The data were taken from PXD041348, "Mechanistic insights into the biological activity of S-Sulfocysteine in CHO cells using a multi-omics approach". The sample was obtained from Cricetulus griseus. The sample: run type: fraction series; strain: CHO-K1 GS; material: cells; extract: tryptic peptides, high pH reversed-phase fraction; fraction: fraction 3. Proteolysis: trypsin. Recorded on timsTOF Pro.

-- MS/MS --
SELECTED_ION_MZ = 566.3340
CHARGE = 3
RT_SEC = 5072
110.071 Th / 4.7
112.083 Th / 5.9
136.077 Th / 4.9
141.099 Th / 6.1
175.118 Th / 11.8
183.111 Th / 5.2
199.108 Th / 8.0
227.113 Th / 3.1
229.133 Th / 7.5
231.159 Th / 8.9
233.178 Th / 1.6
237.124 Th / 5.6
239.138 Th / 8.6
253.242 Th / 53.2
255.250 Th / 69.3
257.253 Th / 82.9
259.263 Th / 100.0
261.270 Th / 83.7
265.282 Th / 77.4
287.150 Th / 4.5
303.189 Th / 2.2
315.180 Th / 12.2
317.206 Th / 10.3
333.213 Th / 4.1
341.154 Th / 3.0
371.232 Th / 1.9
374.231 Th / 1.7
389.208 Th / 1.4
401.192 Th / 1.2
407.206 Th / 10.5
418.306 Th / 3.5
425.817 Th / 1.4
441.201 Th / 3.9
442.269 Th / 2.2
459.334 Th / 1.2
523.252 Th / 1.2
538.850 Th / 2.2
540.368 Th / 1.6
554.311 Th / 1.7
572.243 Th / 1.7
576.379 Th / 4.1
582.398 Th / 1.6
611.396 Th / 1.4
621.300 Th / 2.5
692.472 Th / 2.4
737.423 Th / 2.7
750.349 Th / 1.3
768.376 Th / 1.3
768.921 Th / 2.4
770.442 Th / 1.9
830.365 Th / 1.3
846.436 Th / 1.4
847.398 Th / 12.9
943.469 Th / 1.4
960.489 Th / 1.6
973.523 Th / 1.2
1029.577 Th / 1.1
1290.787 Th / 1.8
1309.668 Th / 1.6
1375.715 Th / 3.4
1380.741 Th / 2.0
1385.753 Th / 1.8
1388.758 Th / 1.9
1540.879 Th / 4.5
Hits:
- [+304.2071]-K[+304.2071]IPEVDMTR (very likely, 90%)
Mods: a TMTpro tag on the N-terminus and a TMTpro tag on K1
Intensity explained: 7%
Observed mass: 1695.980 Da
Annotated peaks: {"175.118": "y(1)", "407.206": "y(3)", "538.850": "b(4)++", "621.300": "y(5)", "750.349": "y(6)", "830.365": "y(7)-NH3", "847.398": "y(7)", "960.489": "y(8)", "1290.787": "b(6)"}